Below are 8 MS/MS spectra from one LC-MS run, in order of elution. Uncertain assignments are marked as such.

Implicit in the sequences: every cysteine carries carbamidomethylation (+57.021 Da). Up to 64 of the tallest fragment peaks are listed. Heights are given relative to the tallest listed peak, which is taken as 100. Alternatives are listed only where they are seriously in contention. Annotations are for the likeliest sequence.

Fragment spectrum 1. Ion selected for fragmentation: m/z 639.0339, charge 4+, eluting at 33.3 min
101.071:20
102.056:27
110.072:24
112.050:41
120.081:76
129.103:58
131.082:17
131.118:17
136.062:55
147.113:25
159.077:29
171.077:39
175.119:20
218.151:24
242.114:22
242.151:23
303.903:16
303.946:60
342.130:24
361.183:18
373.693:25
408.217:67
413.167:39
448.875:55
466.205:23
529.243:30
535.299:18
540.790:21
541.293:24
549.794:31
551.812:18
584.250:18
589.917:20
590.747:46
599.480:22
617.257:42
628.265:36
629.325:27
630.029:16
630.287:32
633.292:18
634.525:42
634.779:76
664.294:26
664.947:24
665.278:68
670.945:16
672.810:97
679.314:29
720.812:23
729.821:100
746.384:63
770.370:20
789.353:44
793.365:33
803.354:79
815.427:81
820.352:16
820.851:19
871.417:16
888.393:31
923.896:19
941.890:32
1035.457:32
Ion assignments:
175.119	y1+ +R
679.314	y6+
466.205	y8++ +DH
720.812	y12++
820.352	y14++ +AQ
589.917	y15+++ +Q
941.890	y16++ +N[Deamidated]
628.265	y16+++
670.945	y17+++ +Q
342.130	b3-NH3+
413.167	b4-NH3+
803.354	b14-NH3++
101.071	a1+
634.525	precursor-H2O++++
634.779	precursor-NH3++++
102.056	E immonium
110.072	H immonium
820.851	y14++ isotope
Shortlist: {"QTEALQN[Deamidated]QAQHQEDDHSQMGTR": 0.50, "QTEALQNQAQHQEDDHSQMGTR picked at isotope +1": 0.05, "QTEALQNQ[Deamidated]AQHQEDDHSQMGTR": 0.05}

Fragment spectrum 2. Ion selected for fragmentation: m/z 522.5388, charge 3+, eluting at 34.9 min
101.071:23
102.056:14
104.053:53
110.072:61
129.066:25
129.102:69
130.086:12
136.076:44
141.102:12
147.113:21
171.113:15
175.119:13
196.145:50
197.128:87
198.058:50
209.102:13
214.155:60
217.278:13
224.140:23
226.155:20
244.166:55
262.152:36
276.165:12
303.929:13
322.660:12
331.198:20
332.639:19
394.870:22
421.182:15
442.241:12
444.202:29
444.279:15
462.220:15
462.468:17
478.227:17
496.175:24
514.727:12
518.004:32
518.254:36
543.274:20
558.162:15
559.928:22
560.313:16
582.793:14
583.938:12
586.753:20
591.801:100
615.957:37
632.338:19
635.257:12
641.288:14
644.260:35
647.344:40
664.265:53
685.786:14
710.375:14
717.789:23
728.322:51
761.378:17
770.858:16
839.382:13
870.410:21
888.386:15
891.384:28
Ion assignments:
175.119	y1+ +R
262.152	y2+ +S
478.227	y4+ +SE
641.288	y5+ +Y
728.322	y6+ +S
891.384	y7+ +Y
514.727	y8++ +H
586.753	y10++ +GS
644.260	y11++ +N[Deamidated]
717.789	y12++ +M[Oxidation]
635.257	y11-H2O++
685.786	y12-CH4SO++
102.056	E immonium
104.053	M immonium
110.072	H immonium
136.076	Y immonium
Shortlist: {"MM[Oxidation]N[Deamidated]GSHYSYSESR": 0.75, "M[Oxidation]MN[Deamidated]GSHYSYSESR": 0.20}
From protein: Parkinson disease protein 7 homolog (Park7, Q99LX0) | Location: 133-145

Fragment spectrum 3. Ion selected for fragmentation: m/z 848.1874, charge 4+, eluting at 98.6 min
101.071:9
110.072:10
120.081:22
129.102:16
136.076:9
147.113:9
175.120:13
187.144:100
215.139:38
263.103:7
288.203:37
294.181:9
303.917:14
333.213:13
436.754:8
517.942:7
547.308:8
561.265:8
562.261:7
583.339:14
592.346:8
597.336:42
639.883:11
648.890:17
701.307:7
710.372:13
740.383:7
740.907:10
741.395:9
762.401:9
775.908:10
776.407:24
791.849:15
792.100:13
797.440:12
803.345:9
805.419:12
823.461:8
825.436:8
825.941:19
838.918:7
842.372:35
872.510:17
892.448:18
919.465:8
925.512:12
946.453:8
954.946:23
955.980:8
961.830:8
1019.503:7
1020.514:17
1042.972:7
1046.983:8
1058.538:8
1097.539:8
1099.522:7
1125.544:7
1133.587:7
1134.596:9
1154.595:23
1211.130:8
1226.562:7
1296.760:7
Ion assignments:
147.113	y1+ +K
333.213	y3+ +SV
547.308	y5+ +DV
710.372	y6+ +Y
823.461	y7+ +L
1097.539	y9+ +NC
1226.562	y10+ +E
954.946	y16++
1046.983	y18++ +PS
872.510	b7+
436.754	b7++
592.346	b10++ +PLT
1296.760	b11+ +I
648.890	b11++
1019.503	b26+++
129.102	y1-H2O+
583.339	b10-H2O++
639.883	b11-H2O++
294.181	PVP internal
136.076	Y immonium
Shortlist: {"KRYEVPVPLTIPSPPLNTCENCLYDVSVK picked at isotope +1": 0.90}
Theoretical neutral mass: 3387.7207 Da | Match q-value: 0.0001 | From protein: Sucrase-isomaltase, intestinal (Mgam2-ps, A0A571BDS5) | Location: 1023-1051

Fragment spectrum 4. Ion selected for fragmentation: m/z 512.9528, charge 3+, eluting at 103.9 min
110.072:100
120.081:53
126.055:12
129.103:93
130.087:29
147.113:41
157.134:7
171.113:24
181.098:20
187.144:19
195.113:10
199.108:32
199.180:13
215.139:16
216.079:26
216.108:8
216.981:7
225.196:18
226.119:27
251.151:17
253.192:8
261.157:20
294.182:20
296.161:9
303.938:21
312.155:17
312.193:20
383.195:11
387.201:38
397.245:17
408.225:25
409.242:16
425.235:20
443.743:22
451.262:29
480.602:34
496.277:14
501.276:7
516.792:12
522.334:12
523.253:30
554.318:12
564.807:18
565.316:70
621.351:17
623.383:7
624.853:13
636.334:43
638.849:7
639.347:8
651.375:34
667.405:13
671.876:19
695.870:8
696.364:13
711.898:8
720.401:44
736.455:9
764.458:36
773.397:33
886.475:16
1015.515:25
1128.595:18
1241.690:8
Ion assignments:
147.113	y1+ +K
261.157	y2+ +N
408.225	y3+ +F
523.253	y4+ +D
636.334	y5+ +L
773.397	y6+ +H
387.201	y6++
886.475	y7+ +L
443.743	y7++
1015.515	y8+ +E
1128.595	y9+ +L
564.807	y9++
1241.690	y10+ +L
621.351	y10++
671.876	y11++ +T
720.401	y12++ +P
480.602	y12+++
195.113	b2+ +PP
296.161	b3+ +T
409.242	b4+ +L
522.334	b5+ +L
651.375	b6+ +E
764.458	b7+ +L
451.262	b8++ +H
565.316	b10++ +LD
638.849	b11++ +F
695.870	b12++ +N
129.103	y1-H2O+
130.087	y1-NH3+
171.113	PT-CO internal
181.098	PT-H2O internal
187.144	TL-CO internal
199.108	PT internal
215.139	TL internal
251.151	LH internal
294.182	PTL-H2O internal
312.193	PTL internal
554.318	PTLLE internal
667.405	PTLLEL internal
110.072	H immonium
120.081	F immonium
639.347	b11++ isotope
Shortlist: {"PPTLLELHLDFNK": 0.99}
Theoretical neutral mass: 1535.8348 Da | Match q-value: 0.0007 | From protein: Asporin (Aspn, Q99MQ4) | Location: 233-245

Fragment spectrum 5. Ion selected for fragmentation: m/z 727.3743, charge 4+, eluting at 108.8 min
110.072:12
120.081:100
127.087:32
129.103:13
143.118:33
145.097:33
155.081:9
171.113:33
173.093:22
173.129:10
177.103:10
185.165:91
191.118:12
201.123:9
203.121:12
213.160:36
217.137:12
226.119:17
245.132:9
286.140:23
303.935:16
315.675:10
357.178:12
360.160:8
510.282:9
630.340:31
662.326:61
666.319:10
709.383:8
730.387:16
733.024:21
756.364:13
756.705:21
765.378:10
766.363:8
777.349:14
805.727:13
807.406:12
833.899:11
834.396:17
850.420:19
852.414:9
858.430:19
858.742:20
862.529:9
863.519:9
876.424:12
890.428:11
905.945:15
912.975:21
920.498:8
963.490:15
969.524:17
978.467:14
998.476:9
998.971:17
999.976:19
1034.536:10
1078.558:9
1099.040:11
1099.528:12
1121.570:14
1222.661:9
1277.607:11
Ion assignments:
912.975	y17++
171.113	b2+ +IG
662.326	b7+
1121.570	b22++
1034.536	b21-H2O++
143.118	a2+
Shortlist: {"IGSMSSVTSTKEVADSPPPLTRSNTANR picked at isotope +3": 0.35}

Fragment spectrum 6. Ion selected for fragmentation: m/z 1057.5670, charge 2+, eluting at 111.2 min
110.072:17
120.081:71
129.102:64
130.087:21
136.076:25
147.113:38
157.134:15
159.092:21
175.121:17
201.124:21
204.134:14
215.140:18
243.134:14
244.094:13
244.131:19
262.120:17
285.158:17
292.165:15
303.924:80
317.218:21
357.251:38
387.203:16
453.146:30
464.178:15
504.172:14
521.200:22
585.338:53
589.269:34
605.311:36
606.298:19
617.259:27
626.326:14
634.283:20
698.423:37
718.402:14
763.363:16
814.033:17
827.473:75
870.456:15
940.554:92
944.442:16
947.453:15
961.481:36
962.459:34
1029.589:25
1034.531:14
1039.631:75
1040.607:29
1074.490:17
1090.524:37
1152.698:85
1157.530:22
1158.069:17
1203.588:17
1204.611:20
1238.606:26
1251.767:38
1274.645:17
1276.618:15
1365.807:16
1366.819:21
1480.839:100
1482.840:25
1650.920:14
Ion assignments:
147.113	y1+ +K
357.251	y3+ +PL
585.338	y6+ +GGN
698.423	y7+ +L
827.473	y8+ +E
940.554	y9+ +I
1039.631	y10+ +V
1152.698	y11+ +L
1251.767	y12+ +V
1365.807	y13+ +N
1480.839	y14+ +N[Deamidated]
1650.920	y16+ +GL
464.178	b4+
521.200	b5+ +G
634.283	b6+ +L
129.102	y1-H2O+
130.087	y1-NH3+
504.172	b5-NH3+
617.259	b6-NH3+
1157.530	b11-NH3+
215.140	IE-CO internal
243.134	IE internal
262.120	FN internal
285.158	NGL internal
120.081	F immonium
1366.819	y13+ isotope
Shortlist: {"SDFNGLN[Deamidated]NVLVIELGGNPLK": 0.50, "SDFNGLNN[Deamidated]VLVIELGGNPLK": 0.40, "SDFNGLNNVLVIELGGNPLK picked at isotope +1": 0.10}
From protein: Decorin (Dcn, P28654) | Location: 163-182

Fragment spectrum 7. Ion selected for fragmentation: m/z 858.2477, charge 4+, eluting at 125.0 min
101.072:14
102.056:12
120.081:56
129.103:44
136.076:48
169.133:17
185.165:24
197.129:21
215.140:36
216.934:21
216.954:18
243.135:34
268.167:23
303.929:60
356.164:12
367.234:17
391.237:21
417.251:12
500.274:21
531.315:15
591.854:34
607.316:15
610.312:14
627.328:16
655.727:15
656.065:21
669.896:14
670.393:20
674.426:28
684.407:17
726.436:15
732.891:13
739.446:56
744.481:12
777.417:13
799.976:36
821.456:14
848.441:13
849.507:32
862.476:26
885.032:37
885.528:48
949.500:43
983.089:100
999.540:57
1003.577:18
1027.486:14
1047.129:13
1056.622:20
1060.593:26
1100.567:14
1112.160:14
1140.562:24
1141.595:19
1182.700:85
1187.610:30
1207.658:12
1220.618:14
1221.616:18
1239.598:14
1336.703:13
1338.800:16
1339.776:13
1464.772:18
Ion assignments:
739.446	y7+
1182.700	y11+
591.854	y11++
1338.800	y13+ +GV
669.896	y13++
726.436	y14++ +L
799.976	y15++ +F
849.507	y16++ +V
885.032	y17++ +A
983.089	y19++ +PV
655.727	y19+++
1047.129	y20++ +Q
674.426	b6+
1003.577	b9+ +SLE
1060.593	b10+ +G
1207.658	b11+ +F
1336.703	b12+ +E
1464.772	b13+ +Q
732.891	b13++
185.165	a2+
169.133	PV-CO internal
197.129	PV internal
215.140	LE-CO internal
243.135	LE internal
268.167	PVA internal
367.234	PVAV internal
417.251	VAVF internal
101.072	Q immonium
102.056	E immonium
120.081	F immonium
136.076	Y immonium
656.065	y19+++ isotope
670.393	y13++ isotope
885.528	y17++ isotope
Shortlist: {"VLGKYISLEGFEQPVAVFLGVPFAKPPLGSLR picked at isotope +1": 0.90}
Theoretical neutral mass: 3427.9272 Da | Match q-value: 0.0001 | From protein: Carboxylesterase 1C (Ces1c, P23953) | Location: 33-64

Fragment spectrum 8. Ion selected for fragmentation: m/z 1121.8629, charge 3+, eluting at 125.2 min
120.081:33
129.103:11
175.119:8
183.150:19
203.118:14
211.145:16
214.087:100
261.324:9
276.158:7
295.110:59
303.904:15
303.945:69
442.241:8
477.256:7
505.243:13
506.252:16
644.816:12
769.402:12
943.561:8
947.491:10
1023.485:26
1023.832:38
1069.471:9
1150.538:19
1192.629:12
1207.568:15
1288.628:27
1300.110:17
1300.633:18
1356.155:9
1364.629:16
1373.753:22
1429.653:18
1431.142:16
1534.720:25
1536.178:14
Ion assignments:
276.158	y2+ +EK
506.252	y4+ +TE
947.491	y8+
1288.628	y11+ +PED
644.816	y11++
1150.538	y19++
1300.110	y21++ +WL
1429.653	y23++ +MQ
1534.720	y25++ +PI
1023.485	y25+++
295.110	b2+ +FM[Oxidation]
505.243	b4+ +PI
129.103	y1-H2O+
769.402	PIMQWL internal
120.081	F immonium
Shortlist: {"FM[Oxidation]PIMQWLYFDALECLPEDKEALTEEK picked at isotope +1": 0.90}
Theoretical neutral mass: 3361.5597 Da | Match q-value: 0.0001 | From protein: Ubiquitin-like modifier-activating enzyme 1 (Uba1, Q02053) | Location: 417-443

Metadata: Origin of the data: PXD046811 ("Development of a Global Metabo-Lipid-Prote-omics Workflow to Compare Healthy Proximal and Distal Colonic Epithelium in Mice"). The sample was prepared from Mus musculus. Digestion was done with trypsin. Recorded with HCD fragmentation (instrument: Q Exactive HF-X).